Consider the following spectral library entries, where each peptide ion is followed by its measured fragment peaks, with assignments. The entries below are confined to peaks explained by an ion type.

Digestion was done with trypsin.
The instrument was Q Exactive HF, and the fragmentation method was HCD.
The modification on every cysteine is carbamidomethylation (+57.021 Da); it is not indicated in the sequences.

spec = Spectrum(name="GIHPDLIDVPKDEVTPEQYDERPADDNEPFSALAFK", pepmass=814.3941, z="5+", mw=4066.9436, peakList=[(880.489, 100, "y(8)"), (308.170, 92, "b(3)"), (960.511, 79, "b(9)"), (440.748, 78, "y(8) 2+"), (110.071, 65, "immonium H"), (290.160, 50, "b(3)-H2O"), (129.102, 44, "y(1)-H2O"), (136.075, 44, "immonium Y"), (670.339, 43, "PKDEVT internal"), (227.102, 39, "PE internal"), (102.055, 38, "immonium E"), (636.370, 37, "y(6)"), (783.437, 36, "y(7)"), (861.443, 35, "b(8)"), (217.133, 32, "PF-CO internal"), (120.080, 32, "immonium F"), (294.180, 28, "y(2)"), (355.160, 28, "PEQ internal"), (147.112, 27, "y(1)"), (199.107, 26, "TP internal"), (569.293, 25, "PKDEV internal"), (365.217, 22, "y(3)"), (101.071, 21, "immonium Q"), (130.086, 17, "y(1)-NH3"), (226.154, 16, "PK internal"), (1042.976, 16, "y(18) 2+"), (478.301, 15, "y(4)"), (806.421, 15, "b(15)-H2O 2+"), (245.129, 15, "PF internal"), (715.367, 14, "b(13) 2+"), (143.117, 12, "a(2)"), (244.091, 12, "NE internal"), (746.421, 12, "b(7)"), (549.337, 12, "y(5)"), (587.318, 11, "PFSALA internal"), (653.343, 11, "PDLIDV internal"), (403.197, 11, "PFSA internal"), (903.936, 11, "y(16) 2+"), (554.281, 11, "PDLID internal"), (185.128, 10, "AL internal"), (633.332, 10, "b(6)"), (201.123, 10, "VT internal"), (343.196, 9, "SALA internal"), (244.128, 9, "KD internal"), (326.168, 9, "PDL internal"), (314.148, 9, "PFS-H2O internal"), (245.075, 8, "DE internal"), (764.900, 8, "b(14) 2+"), (332.161, 8, "PFS internal"), (932.510, 7, "a(9)"), (516.277, 7, "PFSAL internal"), (157.133, 7, "AL-CO internal")])
Probability: 99%